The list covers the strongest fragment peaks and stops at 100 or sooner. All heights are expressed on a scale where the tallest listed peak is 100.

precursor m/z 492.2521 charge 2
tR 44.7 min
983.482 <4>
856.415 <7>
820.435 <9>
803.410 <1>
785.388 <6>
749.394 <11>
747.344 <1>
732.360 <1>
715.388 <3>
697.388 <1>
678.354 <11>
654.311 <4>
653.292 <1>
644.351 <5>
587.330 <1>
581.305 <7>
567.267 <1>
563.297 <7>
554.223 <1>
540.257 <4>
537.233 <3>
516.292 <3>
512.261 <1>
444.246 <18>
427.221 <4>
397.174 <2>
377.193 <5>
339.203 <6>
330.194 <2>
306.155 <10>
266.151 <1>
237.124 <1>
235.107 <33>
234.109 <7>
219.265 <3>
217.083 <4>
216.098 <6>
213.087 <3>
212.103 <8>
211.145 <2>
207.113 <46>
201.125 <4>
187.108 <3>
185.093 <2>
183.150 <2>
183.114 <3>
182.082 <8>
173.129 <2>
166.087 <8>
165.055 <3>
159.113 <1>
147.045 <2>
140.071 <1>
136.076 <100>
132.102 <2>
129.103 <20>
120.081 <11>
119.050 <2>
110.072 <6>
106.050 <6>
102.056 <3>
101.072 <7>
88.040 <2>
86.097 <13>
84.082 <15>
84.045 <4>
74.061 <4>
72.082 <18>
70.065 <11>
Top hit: YAAPHPLQS (very high)
PTMs: none; Formula: C45H66N12O13; Theoretical neutral mass: 982.4872 Da; Intensity explained: 66%; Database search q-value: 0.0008; Organism: Homo sapiens; Measured neutral mass: 982.490 Da; Order taken from the database: P6-L7
Labelled peaks:
* 106.050 = y1
* 234.109 = y2
* 444.246 = y4
* 581.305 = y5
* 678.354 = y6
* 749.394 = y7
* 820.435 = y8
* 235.107 = b2
* 540.257 = b5
* 88.040 = y1-H2O
* 216.098 = y2-H2O
* 217.083 = y2-NH3
* 427.221 = y4-NH3
* 563.297 = y5-H2O
* 803.410 = y8-NH3
* 207.113 = a2
* 512.261 = a5
* 183.150 = internal PL-CO
* 211.145 = internal PL
* 306.155 = internal APH
* 339.203 = internal PLQ
* 377.193 = internal AAPH
* 70.065 = imm P
* 84.045 = imm Q-NH3
* 86.097 = imm L/I
* 101.072 = imm Q
* 110.072 = imm H
* 136.076 = imm Y

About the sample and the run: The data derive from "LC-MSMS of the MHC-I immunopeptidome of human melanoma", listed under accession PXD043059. Sample from Homo sapiens. Conditions of this sample: extract: MHC class I immunoprecipitated peptides. These are peptides measured without any protease digest. Instrument | orbitrap.